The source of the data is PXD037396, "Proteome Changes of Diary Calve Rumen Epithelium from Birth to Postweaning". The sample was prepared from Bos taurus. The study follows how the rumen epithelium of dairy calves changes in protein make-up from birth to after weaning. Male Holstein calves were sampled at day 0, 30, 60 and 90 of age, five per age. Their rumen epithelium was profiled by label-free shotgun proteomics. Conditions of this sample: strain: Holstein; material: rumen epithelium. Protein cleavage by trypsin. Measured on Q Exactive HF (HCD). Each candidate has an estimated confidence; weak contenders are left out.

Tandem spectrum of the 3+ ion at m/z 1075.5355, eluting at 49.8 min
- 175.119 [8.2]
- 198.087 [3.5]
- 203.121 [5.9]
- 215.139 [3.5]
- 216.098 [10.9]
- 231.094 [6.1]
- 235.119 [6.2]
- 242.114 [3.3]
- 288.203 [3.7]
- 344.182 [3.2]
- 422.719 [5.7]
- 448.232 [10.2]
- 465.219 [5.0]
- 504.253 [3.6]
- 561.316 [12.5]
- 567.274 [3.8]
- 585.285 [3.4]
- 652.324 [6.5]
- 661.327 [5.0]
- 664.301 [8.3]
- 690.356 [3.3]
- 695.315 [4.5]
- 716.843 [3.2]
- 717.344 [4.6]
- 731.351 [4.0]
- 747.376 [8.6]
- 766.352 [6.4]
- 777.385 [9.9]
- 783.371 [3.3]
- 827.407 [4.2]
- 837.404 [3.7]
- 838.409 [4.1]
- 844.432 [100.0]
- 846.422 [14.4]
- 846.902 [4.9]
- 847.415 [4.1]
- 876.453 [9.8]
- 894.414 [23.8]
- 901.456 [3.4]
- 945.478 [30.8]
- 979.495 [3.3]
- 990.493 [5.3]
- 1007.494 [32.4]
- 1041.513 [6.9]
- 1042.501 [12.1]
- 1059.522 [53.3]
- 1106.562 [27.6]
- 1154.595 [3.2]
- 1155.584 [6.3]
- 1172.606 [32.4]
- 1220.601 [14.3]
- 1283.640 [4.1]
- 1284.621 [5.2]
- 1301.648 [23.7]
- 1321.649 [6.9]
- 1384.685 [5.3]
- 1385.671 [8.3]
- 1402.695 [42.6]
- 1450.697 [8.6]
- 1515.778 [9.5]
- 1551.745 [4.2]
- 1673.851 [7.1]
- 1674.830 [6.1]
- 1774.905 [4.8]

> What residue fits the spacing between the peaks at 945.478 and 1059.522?
They sit 114.044 apart, and that matches asparagine (N) (residue mass 114.043).

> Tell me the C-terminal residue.
R = arginine.

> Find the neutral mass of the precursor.
3223.585 Da = 3 × (m/z − 1.00728).

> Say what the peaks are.
  175.12 y1
  198.09 int(NT-H2O)
  203.12 a2
  215.14 int(TL)
  216.10 int(NT)
  235.12 int(PH)
  288.20 y2
  344.18 int(LTE)
  422.72 y7 2+
  448.23 y3
  504.25 b9 2+
  561.32 y4
  652.32 b12-H2O 2+
  661.33 b12 2+
  664.30 int(PHTEAQ)
  690.36 y5
  695.32 b6
  716.84 b13-H2O 2+
  717.34 b13-NH3 2+
  747.38 y6
  766.35 b7
  827.41 y7-NH3
  844.43 y7
  846.90 b16-NH3 2+
  894.41 b8
  945.48 y8
  979.50 a9
  1007.49 b9
  1041.51 y9-H2O
  1042.50 y9-NH3
  1059.52 y9
  1106.56 b10
  1154.60 y10-H2O
  1155.58 y10-NH3
  1172.61 y10
  1220.60 b11
  1283.64 y11-H2O
  1284.62 y11-NH3
  1301.65 y11
  1321.65 b12
  1384.69 y12-H2O
  1385.67 y12-NH3
  1402.70 y12
  1450.70 b13
  1515.78 y13
  1551.75 b14
  1673.85 y15
  1774.91 y16

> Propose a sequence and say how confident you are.
VMPHTEAQIVNTETGTLTELNTPGELC[Carbamidomethyl]IR
Probability: 0.99

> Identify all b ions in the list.
b6, b7, b8, b9, b10, b11, b12, b13 and b14.

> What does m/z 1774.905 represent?
The ion at m/z 1774.905 is y16, corresponding to the last 16 residues (TGTLTELNTPGELCIR), charge 1+.